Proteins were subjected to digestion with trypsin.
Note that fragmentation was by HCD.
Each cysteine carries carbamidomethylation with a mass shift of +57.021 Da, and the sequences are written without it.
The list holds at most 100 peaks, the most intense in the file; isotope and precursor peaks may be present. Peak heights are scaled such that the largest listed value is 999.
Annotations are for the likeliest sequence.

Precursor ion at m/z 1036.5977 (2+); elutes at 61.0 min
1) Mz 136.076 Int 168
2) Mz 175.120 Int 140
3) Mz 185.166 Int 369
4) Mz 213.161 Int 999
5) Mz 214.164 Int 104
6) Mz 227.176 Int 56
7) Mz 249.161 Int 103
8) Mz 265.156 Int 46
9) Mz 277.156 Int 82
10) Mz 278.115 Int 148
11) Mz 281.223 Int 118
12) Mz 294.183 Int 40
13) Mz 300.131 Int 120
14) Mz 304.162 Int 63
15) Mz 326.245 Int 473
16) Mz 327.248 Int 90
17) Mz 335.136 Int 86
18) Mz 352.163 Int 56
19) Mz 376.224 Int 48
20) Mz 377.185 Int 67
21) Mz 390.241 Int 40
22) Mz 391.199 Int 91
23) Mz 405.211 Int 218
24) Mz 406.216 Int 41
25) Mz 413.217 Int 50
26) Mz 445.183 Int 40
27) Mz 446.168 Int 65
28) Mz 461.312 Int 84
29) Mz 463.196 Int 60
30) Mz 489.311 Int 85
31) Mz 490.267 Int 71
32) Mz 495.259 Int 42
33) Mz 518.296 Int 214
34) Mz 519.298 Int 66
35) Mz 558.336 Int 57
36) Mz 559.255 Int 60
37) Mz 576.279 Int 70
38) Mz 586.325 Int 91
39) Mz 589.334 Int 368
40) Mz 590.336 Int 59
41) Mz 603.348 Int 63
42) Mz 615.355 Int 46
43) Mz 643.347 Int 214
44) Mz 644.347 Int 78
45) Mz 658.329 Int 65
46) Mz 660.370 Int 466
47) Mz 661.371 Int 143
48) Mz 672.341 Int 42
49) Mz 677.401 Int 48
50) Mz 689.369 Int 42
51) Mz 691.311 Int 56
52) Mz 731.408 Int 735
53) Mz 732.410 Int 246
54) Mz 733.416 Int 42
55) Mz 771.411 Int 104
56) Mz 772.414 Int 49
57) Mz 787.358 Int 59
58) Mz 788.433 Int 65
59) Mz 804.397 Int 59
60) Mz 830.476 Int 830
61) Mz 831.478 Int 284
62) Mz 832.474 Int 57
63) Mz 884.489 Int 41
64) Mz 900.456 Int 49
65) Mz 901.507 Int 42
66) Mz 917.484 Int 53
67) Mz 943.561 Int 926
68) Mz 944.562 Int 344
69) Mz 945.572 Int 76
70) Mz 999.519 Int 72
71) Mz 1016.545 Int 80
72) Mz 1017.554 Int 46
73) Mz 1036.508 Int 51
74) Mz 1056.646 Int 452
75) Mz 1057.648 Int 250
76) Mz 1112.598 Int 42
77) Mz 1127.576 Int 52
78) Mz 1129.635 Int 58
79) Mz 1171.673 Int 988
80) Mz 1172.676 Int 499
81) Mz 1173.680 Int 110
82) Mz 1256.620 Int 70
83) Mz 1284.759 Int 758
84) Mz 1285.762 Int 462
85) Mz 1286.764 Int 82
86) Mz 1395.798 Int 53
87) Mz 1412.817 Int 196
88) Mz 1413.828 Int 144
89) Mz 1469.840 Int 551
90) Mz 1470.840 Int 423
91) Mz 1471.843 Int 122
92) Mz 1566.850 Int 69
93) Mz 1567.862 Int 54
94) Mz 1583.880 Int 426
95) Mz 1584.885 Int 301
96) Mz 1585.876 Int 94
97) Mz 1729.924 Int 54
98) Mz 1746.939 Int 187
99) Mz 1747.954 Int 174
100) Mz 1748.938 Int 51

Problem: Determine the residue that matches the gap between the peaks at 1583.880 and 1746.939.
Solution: Delta = 163.059; match: tyrosine (Y) (residue mass 163.063).

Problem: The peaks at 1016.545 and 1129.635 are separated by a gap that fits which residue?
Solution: A gap of 113.090 fits leucine or isoleucine (L/I), residue mass 113.084.

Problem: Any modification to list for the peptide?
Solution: None to report.

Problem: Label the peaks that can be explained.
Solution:
ion	m/z
y1	175.120
y2	304.162
y3	405.211
y4	518.296
y5	589.334
y7	731.408
y8	830.476
y9	943.561
y10	1056.646
y11	1171.673
y12	1284.759
y14	1469.840
y15	1583.880
y16	1746.939
b2	213.161
b3	326.245
b4	489.311
b5	603.348
b6	660.370
b7	788.433
b9	1016.545
b10	1129.635
b13	1412.817
y15-NH3	1566.850
y16-NH3	1729.924
b5-NH3	586.325
b6-NH3	643.347
b7-NH3	771.411
b8-NH3	884.489
b9-NH3	999.519
b10-NH3	1112.598
b13-NH3	1395.798
a2	185.166
a4	461.312
LI internal	227.176
IY-CO internal	249.161
IY internal	277.156
YN internal	278.115
NGQ internal	300.131
YNG internal	335.136
LIY internal	390.241
IYN internal	391.199
NGQL internal	413.217
YNGQ internal	463.196
immonium Y	136.076
b2 iso1	214.164
b3 iso1	327.248
y3 iso1	406.216
y4 iso1	519.298
y5 iso1	590.336
b6-NH3 iso1	644.347
b6 iso1	661.371
y7 iso1	732.410
y7 iso2	733.416
b7-NH3 iso1	772.414
y8 iso1	831.478
y8 iso2	832.474
y9 iso1	944.562
y9 iso2	945.572
b9 iso1	1017.554
y10 iso1	1057.648
y11 iso1	1172.676
y11 iso2	1173.680
y12 iso1	1285.762
y12 iso2	1286.764
b13 iso1	1413.828
y14 iso1	1470.840
y14 iso2	1471.843
y15-NH3 iso1	1567.862
y15 iso1	1584.885
y15 iso2	1585.876
y16 iso1	1747.954

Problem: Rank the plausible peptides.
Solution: VLIYNGQLDIIVAAALTER - confident

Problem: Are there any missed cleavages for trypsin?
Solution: No missed cleavages.

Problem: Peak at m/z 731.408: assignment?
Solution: The signal at m/z 731.408 is annotated y7: the last 7 residues (AAALTER), charge 1+.